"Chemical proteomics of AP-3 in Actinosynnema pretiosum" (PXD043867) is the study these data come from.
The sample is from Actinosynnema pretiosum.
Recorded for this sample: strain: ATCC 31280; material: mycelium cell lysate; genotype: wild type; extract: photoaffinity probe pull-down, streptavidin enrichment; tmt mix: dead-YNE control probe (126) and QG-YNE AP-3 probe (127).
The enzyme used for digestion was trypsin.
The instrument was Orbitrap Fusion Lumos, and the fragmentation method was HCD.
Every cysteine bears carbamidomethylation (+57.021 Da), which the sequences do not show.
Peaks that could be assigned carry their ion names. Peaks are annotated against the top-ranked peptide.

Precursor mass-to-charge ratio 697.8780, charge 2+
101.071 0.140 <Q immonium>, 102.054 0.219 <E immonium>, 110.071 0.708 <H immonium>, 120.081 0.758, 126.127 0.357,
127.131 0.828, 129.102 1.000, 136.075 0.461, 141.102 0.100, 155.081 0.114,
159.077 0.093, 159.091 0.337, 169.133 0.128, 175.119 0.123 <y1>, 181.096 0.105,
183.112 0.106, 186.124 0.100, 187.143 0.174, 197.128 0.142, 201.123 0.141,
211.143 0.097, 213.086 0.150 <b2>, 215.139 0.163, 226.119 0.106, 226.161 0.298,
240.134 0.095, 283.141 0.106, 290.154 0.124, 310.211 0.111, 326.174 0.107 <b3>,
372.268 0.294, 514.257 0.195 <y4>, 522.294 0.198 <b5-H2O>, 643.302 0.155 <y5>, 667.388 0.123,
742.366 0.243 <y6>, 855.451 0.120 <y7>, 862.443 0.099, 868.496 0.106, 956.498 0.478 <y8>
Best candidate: (pyro)-QTLITLVEHAMR (confident)
Modified residues: cyclisation to pyroglutamate on the N-terminus; Chemical formula: C61H103N17O18S; Precursor error: +1.9 ppm; Intensity explained: 30%; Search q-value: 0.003; Protein's organism: Actinosynnema pretiosum; Neutral mass: 1393.741 Da; Residues whose order the peaks leave open: Q1-T2, H9-M11